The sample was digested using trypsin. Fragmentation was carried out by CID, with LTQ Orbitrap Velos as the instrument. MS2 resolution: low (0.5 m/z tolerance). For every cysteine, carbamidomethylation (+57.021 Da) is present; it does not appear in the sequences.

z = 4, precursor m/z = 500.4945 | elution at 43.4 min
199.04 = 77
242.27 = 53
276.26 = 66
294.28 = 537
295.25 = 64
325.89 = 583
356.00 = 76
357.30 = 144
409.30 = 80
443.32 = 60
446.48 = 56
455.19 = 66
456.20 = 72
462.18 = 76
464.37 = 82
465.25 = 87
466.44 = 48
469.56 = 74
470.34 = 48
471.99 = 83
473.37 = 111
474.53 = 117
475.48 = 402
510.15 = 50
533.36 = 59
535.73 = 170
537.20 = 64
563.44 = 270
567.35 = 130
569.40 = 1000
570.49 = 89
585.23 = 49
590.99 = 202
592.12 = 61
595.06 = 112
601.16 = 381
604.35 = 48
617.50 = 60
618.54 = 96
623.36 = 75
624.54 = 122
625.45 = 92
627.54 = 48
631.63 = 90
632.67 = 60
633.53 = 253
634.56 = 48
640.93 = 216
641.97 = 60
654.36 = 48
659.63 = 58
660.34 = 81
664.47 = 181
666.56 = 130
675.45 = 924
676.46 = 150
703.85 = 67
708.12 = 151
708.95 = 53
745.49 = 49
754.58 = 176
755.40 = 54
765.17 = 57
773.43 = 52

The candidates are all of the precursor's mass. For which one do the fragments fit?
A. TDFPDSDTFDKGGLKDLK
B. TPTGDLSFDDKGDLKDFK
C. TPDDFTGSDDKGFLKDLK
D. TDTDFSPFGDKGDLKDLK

It's B: TPTGDLSFDDKGDLKDFK.

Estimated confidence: very strong, 99%
Ion assignments: 294.28 y2, 409.30 y3, 537.20 y4, 325.89 y5(2+), 533.36 y9(2+), 590.99 y10(2+), 664.47 y11(2+), 708.12 y12(2+), 601.16 y16(3+), 199.04 b2, 357.30 b4, 585.23 b6, 675.45 b13(2+), 569.40 b16(3+), 654.36 b7-18, 567.35 b6-18 or y15(3+)